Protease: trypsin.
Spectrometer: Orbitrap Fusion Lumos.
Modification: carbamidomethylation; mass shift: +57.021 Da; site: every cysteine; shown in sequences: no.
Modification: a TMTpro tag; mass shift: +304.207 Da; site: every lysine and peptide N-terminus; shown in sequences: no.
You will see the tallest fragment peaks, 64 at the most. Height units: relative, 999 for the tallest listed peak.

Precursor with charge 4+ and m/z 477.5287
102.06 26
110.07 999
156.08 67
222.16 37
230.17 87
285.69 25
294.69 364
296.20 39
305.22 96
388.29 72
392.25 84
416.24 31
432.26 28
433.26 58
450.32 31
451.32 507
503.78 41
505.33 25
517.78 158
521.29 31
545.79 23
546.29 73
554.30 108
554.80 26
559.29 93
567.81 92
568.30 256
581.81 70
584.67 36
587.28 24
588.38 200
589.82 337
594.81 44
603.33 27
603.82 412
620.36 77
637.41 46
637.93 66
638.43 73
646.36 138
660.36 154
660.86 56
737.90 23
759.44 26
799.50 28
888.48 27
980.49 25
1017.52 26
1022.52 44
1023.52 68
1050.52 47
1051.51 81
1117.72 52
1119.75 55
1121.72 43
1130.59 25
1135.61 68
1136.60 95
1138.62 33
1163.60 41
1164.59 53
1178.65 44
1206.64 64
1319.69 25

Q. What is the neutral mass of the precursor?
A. 1906.086 Da, the result of (m/z minus 1.00728) times 4.

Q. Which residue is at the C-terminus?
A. K = lysine.

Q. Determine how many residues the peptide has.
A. The peptide is 11 residues long.

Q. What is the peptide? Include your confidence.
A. SLDREETAIHK
ID confidence: 99%
Other possibilities: none close

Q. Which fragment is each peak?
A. immonium E at 102.06; immonium H at 110.07; y2(2+) at 294.69; intact tag at 305.22; b1 at 392.25; y1 at 451.32; b2 at 505.33; b6(2+) at 517.78; b7-18(2+) at 559.29; b7(2+) at 568.30; y2 at 588.38; b8-18(2+) at 594.81; b8(2+) at 603.82; b3 at 620.36; b9(2+) at 660.36; b4-17 at 759.44; b5-17 at 888.48; b6-17 at 1017.52; b7 at 1135.61; b7 M+1 at 1136.60; a8 at 1178.65; b8 at 1206.64

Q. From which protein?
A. Protocadherin 9 (Pcdh9, F8VPK8), residues 317 to 327.